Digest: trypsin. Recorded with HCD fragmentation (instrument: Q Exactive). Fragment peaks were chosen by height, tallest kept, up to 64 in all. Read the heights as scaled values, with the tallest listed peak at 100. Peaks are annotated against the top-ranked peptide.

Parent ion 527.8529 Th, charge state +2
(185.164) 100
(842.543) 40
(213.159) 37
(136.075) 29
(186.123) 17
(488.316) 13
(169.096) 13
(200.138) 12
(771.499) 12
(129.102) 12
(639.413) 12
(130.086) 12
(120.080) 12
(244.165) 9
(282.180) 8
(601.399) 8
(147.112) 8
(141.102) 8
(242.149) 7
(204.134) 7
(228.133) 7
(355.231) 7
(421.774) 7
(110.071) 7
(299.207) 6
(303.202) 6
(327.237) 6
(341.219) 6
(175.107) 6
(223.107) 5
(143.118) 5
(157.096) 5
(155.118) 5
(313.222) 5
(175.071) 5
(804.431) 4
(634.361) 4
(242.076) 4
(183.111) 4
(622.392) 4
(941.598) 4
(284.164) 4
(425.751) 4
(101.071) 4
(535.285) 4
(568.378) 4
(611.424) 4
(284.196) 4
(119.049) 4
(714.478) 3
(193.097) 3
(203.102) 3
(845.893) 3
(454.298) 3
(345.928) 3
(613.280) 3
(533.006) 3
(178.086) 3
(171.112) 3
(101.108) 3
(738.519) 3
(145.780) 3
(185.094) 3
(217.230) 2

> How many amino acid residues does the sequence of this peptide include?
Peptide length = 10 residues.

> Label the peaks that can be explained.
m/z 147.112: y1 +K
m/z 204.134: y2 +G
m/z 303.202: y3 +V
m/z 488.316: y4 +K[Carbamidomethyl]
m/z 601.399: y5 +L
m/z 714.478: y6 +L
m/z 771.499: y7 +G
m/z 842.543: y8 +A
m/z 421.774: y8^2
m/z 941.598: y9 +V
m/z 213.159: b2 +IV
m/z 284.196: b3 +A
m/z 341.219: b4 +G
m/z 454.298: b5 +L
m/z 129.102: y1-18
m/z 130.086: y1-17
m/z 186.123: y2-18
m/z 185.164: a2
m/z 313.222: a4
m/z 143.118: internal VA-28
m/z 157.096: internal VG
m/z 171.112: internal VA
m/z 228.133: internal VAG
m/z 242.149: internal AGL
m/z 299.207: internal LK[Carbamidomethyl]
m/z 355.231: internal AGLL
m/z 101.108: immonium K

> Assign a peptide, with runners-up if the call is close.
IVAGLLK[Carbamidomethyl]VGK (90%)

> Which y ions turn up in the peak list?
y1, y2, y3, y4, y5, y6, y7, y8 and y9.